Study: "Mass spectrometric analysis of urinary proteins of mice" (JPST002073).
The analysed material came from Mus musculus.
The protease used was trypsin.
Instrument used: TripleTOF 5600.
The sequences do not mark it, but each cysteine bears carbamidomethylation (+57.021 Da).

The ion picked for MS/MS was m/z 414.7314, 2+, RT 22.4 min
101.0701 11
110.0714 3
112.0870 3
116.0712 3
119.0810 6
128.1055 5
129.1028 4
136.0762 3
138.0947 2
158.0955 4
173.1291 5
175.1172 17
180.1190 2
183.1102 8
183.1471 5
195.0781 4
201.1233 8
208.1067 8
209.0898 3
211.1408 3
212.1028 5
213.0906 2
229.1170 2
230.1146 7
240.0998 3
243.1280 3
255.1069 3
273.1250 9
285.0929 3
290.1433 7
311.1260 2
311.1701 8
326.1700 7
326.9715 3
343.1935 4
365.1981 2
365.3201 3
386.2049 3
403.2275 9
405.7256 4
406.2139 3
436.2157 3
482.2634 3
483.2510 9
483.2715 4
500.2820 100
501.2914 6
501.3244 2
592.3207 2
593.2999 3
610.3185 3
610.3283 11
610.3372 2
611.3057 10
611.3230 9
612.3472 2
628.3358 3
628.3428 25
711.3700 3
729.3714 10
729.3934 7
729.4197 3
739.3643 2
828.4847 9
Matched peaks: 101.0701 [immonium Q]; 112.0870 [immonium R-NH3]; 158.0955 [y1-NH3+]; 173.1291 [a2+]; 175.1172 [y1+]; 183.1102 [b2-H2O+]; 201.1233 [b2+]; 212.1028 [int TQ-H2O]; 229.1170 [int LD]; 230.1146 [int TQ]; 290.1433 [y2+]; 311.1701 [b3-H2O+]; 326.1700 [int PLD]; 365.1981 [y6++]; 386.2049 [y3-NH3+]; 403.2275 [y3+]; 405.7256 [precursor-H2O++]; 406.2139 [precursor-NH3++]; 482.2634 [y4-H2O+]; 483.2510 [y4-NH3+]; 500.2820 [y4+]; 610.3283 [y5-H2O+]; 611.3230 [y5-NH3+]; 628.3428 [y5+]; 711.3700 [y6-H2O+]; 729.3934 [y6+]
Sequences that fit:
1. VTQPLDR (confidence 0.99)
Chemical formula: C35H61N11O12
Monoisotopic mass: 827.4501 Da
Share of listed intensity explained: 65%
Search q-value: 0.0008
Precursor neutral mass: 827.448 Da